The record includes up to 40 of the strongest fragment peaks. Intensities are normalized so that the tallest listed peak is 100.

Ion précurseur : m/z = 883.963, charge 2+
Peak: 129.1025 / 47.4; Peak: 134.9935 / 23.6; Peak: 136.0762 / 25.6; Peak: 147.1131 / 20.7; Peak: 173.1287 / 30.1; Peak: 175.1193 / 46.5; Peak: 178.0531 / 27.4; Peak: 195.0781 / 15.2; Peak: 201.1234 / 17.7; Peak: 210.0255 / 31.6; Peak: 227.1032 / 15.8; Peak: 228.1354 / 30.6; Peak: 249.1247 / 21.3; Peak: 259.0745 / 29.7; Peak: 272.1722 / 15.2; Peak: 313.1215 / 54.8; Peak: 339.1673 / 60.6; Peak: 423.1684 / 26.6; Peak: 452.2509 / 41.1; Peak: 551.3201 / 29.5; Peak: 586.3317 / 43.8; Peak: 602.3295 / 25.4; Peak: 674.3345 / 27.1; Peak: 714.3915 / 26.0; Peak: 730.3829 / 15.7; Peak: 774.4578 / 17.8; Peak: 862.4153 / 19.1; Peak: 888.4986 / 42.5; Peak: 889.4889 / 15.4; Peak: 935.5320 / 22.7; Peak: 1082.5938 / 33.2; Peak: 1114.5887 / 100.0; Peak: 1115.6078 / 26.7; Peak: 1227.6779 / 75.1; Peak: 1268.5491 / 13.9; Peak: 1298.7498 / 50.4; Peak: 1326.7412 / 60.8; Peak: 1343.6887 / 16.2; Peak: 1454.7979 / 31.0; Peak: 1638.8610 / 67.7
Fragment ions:
136.0762  immonium Y
249.1247  y2-64
313.1215  y2
423.1684  y3-18
774.4578  b6
888.4986  b7
1114.5887  b9
1227.6779  b10
1298.7498  a11
1326.7412  b11
1454.7979  b12
Peptide call: LLYRVENPEIVQM(+15.99)F
Est. probability: 0.90
PTMs: oxidation on M13 | Theoretical neutral mass: 1765.9073 Da | Intensity explained: 38% | Backbone bonds with an ion: 6 of 13 | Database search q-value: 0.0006 | Neutral mass: 1765.911 Da | Cleavage: one end was not made by the enzyme

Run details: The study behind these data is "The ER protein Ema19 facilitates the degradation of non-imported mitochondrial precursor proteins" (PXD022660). Species in the dataset: Chlamydomonas reinhardtii and Saccharomyces cerevisiae. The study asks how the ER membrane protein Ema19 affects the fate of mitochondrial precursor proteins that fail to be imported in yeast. For digestion, trypsin was used. The spectra were recorded on Q Exactive HF. Multiply charged fragments may be listed at their singly charged m/z, since the data were charge-deconvoluted.